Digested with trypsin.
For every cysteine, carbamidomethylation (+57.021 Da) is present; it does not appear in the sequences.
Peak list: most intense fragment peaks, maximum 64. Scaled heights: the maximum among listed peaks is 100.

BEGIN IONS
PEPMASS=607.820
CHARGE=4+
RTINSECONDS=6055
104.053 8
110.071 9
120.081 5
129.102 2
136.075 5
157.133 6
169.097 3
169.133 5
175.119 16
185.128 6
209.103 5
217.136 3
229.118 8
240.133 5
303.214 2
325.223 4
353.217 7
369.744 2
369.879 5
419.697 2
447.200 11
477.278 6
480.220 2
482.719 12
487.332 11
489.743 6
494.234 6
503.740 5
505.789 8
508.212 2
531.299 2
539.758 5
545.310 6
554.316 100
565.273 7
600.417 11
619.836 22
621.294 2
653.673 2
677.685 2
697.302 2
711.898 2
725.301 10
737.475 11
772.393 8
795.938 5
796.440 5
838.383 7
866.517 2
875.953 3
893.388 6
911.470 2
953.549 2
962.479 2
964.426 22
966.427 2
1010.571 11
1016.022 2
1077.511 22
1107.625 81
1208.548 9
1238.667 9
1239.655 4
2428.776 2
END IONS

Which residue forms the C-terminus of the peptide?
R = arginine.

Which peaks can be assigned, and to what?
175.12 [y1] | 303.21 [y2] | 487.33 [y4] | 600.42 [y5] | 737.48 [y6] | 866.52 [y7] | 953.55 [y8] | 477.28 [y8²⁺] | 1010.57 [y9] | 505.79 [y9²⁺] | 1107.63 [y10] | 554.32 [y10²⁺] | 369.88 [y10³⁺] | 1238.67 [y11] | 619.84 [y11²⁺] | 711.90 [y13²⁺] | 795.94 [y15²⁺] | 875.95 [y16²⁺] | 911.47 [y17²⁺] | 653.67 [y18³⁺] | 772.39 [y22³⁺] | 229.12 [b2] | 838.38 [b8] | 419.70 [b8²⁺] | 503.74 [b10²⁺] | 1077.51 [b11] | 545.31 [y10-H2O²⁺] | 157.13 [int(AL-CO)] | 169.10 [int(PA)] | 185.13 [int(AL)] | 209.10 [int(AH)] | 240.13 [int(PAA)] | 353.22 [int(PAAL)] | 508.21 [int(PGSEH)] | 621.29 [int(PGSEHL)] | 104.05 [M immonium] | 110.07 [H immonium] | 796.44 [y15²⁺ M+1]

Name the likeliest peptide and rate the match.
IN[+0.9840]AVAHACPAALMPGSEHLALKR, almost certain, 98%

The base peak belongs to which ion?
m/z 554.316 is due to y10²⁺, that is, the last 10 residues (PGSEHLALKR), charge 2+.

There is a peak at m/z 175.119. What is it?
m/z 175.119 is assigned as y1, that is, the last residue (R), charge 1+.

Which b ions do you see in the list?
b2, b8, b10 and b11.